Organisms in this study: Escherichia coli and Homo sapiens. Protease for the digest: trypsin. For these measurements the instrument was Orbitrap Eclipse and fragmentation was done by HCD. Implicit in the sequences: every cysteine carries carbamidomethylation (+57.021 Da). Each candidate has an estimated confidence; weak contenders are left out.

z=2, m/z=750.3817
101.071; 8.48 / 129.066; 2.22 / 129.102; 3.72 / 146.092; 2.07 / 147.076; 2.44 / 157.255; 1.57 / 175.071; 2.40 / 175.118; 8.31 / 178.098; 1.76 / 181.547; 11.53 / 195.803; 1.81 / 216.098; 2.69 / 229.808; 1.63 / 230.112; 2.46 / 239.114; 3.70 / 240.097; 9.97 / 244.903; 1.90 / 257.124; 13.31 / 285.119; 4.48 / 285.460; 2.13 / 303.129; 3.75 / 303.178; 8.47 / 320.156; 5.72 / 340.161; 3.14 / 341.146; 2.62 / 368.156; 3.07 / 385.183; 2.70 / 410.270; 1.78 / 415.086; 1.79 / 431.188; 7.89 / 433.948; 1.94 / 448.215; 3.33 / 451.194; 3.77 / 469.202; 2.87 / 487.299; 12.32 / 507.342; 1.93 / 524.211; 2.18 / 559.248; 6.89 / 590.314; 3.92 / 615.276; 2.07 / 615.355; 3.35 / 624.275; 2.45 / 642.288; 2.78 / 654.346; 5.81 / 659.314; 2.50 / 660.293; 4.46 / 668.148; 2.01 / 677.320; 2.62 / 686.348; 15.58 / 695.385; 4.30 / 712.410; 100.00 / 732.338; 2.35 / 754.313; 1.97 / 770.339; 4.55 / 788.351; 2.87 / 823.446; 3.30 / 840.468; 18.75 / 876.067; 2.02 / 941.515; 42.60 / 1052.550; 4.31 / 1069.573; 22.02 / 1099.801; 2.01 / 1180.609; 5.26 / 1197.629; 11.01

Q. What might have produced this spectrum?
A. SSQQQTQPQK(prop)QR
Assignment confidence: strong

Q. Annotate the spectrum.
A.
| m/z | ion |
|---|---|
| 175.12 | y1 |
| 303.18 | y2 |
| 487.30 | y3 |
| 615.36 | y4 |
| 712.41 | y5 |
| 840.47 | y6 |
| 941.52 | y7 |
| 1069.57 | y8 |
| 1197.63 | y9 |
| 175.07 | b2 |
| 303.13 | b3 |
| 431.19 | b4 |
| 559.25 | b5 |
| 660.29 | b6 |
| 788.35 | b7 |
| 695.39 | y5-NH3 |
| 823.45 | y6-NH3 |
| 1052.55 | y8-NH3 |
| 1180.61 | y9-NH3 |
| 590.31 | y9-H2O++ |
| 654.35 | y10-H2O++ |
| 285.12 | b3-H2O |
| 642.29 | b6-H2O |
| 770.34 | b7-H2O |
| 147.08 | a2 |
| 216.10 | int. SQ |
| 230.11 | int. QT |
| 257.12 | int. QQ |
| 385.18 | int. QQQ |
| 101.07 | imm(Q) |

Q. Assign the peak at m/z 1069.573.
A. The peak at m/z 1069.573 comes from y8, that is, the last 8 residues (QTQPQKQR), charge 1+.

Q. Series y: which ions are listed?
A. y1, y2, y3, y4, y5, y6, y7, y8 and y9.